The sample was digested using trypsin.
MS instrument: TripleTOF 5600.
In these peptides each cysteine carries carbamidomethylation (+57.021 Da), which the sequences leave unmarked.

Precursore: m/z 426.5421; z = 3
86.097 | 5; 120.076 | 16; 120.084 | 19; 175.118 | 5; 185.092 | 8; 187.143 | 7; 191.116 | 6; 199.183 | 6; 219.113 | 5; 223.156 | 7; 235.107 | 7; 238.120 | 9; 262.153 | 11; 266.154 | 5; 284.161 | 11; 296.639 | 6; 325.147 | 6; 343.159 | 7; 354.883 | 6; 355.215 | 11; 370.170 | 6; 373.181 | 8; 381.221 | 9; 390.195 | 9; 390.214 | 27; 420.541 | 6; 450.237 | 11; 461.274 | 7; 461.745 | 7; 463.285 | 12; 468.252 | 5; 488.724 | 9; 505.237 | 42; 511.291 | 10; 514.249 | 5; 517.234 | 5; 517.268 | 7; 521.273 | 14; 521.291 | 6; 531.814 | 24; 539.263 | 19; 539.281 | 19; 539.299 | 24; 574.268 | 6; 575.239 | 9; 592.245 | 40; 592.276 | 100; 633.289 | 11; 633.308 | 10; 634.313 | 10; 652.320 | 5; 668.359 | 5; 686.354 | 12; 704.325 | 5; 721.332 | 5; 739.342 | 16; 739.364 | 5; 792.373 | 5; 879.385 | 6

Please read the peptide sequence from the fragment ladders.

Precursor record: m/z 426.5421 | charge 3+ | neutral mass 1276.604 Da.

Reading the y ions from the C-terminus, with water plus a proton (19.018) as the start:
y1 175.118: +156.100 = R
y2 262.153: +87.035 = S
y3 390.214: +128.061 = Q
y4 505.237: +115.023 = D
y5 592.276: +87.039 = S
y6 739.342: +147.066 = F
Difference between MH+ and the last y ion: 538.27 = residues not identified by this step

b series | from N-terminus | start H+ (1.007):
b2 185.092: +184.085 = a gap that fits P + S (order open)
b3 284.161: +99.069 = V
b5 468.252: +184.091 = a gap that fits P + S (order open)
b6 539.281: +71.029 = A
b7 686.354: +147.073 = F

Combined: [184.085 Da]V[184.091 Da]AFSDQSR. These steps give only the mass of each gap.

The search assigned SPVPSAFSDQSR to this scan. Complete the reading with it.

SP accounts for the 184.085 gap (calc. 184.085).
PS accounts for the 184.091 gap (calc. 184.085).
Calculated mass 1276.605 Da; observed 1276.604 Da.

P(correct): 99%
Peaks accounted for:
immonium F 120.084
y1 175.118
b2 185.092
int. AF 219.113
int. FS 235.107
y2 262.153
b3-H2O 266.154
b3 284.161
y5^2 296.639
y6^2 370.170
y3-NH3 373.181
y3 390.214
prec-H2O^3 420.541
b5-H2O 450.237
b5 468.252
y9-H2O^2 488.724
y4 505.237
a6 511.291
b6-H2O 521.273
b6 539.281
y5-H2O 574.268
y5-NH3 575.239
y5 592.276
b7 686.354
y6-H2O 721.332
y6 739.342
y7-H2O 792.373
y8-H2O 879.385